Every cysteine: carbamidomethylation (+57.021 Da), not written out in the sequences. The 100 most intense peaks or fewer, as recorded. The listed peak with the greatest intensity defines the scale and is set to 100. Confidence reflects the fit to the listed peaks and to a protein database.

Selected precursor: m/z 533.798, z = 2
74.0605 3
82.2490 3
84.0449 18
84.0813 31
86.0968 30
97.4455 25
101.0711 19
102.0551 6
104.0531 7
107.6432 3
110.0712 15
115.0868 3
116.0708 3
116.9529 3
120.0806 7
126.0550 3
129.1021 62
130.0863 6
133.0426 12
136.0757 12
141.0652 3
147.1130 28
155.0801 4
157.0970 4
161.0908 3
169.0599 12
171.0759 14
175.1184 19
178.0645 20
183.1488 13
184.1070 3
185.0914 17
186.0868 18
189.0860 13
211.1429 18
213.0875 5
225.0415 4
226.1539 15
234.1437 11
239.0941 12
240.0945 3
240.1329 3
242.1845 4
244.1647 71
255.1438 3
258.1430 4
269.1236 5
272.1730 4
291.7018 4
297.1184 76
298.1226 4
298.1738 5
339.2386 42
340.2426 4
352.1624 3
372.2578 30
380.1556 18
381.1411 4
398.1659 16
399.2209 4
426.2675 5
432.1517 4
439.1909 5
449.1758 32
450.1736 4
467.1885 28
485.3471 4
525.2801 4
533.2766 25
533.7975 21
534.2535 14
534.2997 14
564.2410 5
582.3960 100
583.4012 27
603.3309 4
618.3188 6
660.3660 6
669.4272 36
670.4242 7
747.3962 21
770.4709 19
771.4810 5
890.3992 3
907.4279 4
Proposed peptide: (pyro)-QGQTSPIKPK 99%
Modifications: cyclisation to pyroglutamate on the N-terminus | Intensity explained: 72% | Bonds covered: 8 of 9 | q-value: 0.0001 | Protein match: Protein TANC2 (Tanc2, A2A690) | Species: Mus musculus | Measured neutral mass: 1065.581 Da | Order not fixed by the main ion series: Q1-G2
Marked peaks: 147.1130 -> y1 +K; 244.1647 -> y2 +P; 372.2578 -> y3 +K; 485.3471 -> y4 +I; 582.3960 -> y5 +P; 291.7018 -> y5²⁺; 669.4272 -> y6 +S; 770.4709 -> y7 +T; 169.0599 -> b2 +(pyro)-QG; 297.1184 -> b3 +Q; 398.1659 -> b4 +T; 129.1021 -> y1-H2O; 130.0863 -> y1-NH3; 226.1539 -> y2-H2O; 380.1556 -> b4-H2O; 381.1411 -> b4-NH3; 467.1885 -> b5-H2O; 564.2410 -> b6-H2O; 84.0449 -> a1; 141.0652 -> a2; 269.1236 -> a3; 525.2801 -> p-NH3²⁺; 533.7975 -> p²⁺; 157.0970 -> internal-SP-CO; 161.0908 -> internal-TS-CO; 171.0759 -> internal-TS-H2O; 183.1488 -> internal-PI-CO; 185.0914 -> internal-SP; 186.0868 -> internal-GQ; 189.0860 -> internal-TS; 211.1429 -> internal-PI; 242.1845 -> internal-IK; 298.1738 -> internal-SPI; 339.2386 -> internal-PIK; 399.2209 -> internal-TSPI; 426.2675 -> internal-SPIK; 74.0605 -> imm. T; 84.0813 -> imm. K-NH3; 86.0968 -> imm. L/I; 101.0711 -> imm. Q; 298.1226 -> b3 isotope; 340.2426 -> internal-PIK isotope; 534.2997 -> p²⁺ isotope; 583.4012 -> y5 isotope; 771.4810 -> y7 isotope

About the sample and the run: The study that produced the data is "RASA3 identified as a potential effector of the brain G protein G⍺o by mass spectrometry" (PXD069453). Taxon: Mus musculus. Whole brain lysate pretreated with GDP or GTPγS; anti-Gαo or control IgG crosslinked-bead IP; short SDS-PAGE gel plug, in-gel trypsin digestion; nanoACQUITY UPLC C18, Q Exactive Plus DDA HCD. Sample conditions: material: whole brain lysate immunoprecipitate; treatment: control IgG IP; extract: gel plug in-gel tryptic digest. Enzyme used for proteolysis: trypsin. The fragmentation method was HCD, and the measurements were made on Q Exactive Plus.